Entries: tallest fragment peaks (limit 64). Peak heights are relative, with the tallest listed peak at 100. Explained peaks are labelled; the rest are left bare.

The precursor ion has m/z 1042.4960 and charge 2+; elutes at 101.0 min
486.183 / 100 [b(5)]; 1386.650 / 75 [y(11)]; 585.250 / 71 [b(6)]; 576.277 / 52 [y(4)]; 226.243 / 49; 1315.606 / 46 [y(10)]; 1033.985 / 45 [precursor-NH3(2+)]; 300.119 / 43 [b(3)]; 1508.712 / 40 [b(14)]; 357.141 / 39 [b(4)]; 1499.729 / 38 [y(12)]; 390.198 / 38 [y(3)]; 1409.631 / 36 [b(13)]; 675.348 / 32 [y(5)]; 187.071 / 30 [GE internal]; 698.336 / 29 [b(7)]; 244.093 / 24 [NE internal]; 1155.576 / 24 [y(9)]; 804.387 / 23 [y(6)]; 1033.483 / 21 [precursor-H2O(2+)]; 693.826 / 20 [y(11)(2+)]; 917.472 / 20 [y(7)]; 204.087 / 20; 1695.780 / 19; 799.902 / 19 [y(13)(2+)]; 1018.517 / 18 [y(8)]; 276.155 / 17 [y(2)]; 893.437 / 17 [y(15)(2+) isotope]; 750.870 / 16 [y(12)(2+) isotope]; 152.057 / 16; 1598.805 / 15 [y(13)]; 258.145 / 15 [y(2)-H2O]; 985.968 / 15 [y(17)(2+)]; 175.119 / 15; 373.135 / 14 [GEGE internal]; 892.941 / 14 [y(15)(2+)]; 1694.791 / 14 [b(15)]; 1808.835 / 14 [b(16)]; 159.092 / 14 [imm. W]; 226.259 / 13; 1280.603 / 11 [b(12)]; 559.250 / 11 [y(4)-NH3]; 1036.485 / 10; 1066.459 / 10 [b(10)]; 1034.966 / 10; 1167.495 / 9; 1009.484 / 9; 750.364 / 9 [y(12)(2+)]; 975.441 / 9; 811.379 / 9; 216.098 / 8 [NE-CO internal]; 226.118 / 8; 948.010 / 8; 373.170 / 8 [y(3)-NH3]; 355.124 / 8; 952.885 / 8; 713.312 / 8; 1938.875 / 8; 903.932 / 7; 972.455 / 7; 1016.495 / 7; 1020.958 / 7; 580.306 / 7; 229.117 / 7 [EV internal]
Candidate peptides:
1. (ac)-AGEGEVIAC(cam)HTLEVWNEK: 99%
Calculated monoisotopic mass: 2082.9681 Da | Precursor error: +4.5 ppm | Bonds covered: 15 of 17 | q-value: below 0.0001 | Protein match: Thioredoxin H5 (TRX5, Q39241) | Residues: 2-19 | Organism: Arabidopsis thaliana | Neutral mass: 2082.977 Da

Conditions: The sample under study is from Arabidopsis thaliana. Recorded for this sample: strain: Col-0; genotype: wild type; material: root; treatment: abscisic acid (ABA); dose: 50 µM; time: 0 min; extract: phosphopeptide enrichment (HAMMOC). The proteins were cleaved with trypsin. Data were collected with HCD fragmentation on Q Exactive.